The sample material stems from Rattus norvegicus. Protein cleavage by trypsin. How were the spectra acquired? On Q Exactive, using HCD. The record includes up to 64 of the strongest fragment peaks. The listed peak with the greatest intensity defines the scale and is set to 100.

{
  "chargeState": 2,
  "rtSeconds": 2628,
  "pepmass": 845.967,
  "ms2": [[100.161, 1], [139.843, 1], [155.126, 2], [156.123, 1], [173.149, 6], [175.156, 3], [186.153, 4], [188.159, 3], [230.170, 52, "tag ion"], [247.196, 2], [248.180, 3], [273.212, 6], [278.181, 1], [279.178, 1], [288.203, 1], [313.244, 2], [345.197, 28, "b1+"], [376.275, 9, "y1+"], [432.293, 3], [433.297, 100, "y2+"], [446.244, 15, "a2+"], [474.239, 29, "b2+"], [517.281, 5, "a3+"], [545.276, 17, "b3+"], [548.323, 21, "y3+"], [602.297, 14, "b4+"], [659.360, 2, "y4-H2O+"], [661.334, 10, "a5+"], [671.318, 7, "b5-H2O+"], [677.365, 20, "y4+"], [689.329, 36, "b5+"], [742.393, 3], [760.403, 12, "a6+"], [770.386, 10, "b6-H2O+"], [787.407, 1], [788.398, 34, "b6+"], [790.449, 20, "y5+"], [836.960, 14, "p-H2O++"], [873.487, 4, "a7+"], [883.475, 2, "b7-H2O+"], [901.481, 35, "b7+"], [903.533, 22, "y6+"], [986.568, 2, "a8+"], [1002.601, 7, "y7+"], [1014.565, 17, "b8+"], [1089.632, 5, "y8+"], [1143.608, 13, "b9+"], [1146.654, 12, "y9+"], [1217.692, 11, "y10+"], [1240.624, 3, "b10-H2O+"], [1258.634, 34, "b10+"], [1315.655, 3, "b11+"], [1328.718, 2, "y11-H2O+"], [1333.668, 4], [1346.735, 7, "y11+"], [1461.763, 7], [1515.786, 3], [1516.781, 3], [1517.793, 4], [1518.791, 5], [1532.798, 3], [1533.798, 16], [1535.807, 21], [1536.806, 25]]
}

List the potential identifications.
(tmt)-DEAGSVLLEDGK(tmt) (99%)

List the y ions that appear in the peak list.
y1, y2, y3, y4, y5, y6, y7, y8, y9, y10 and y11.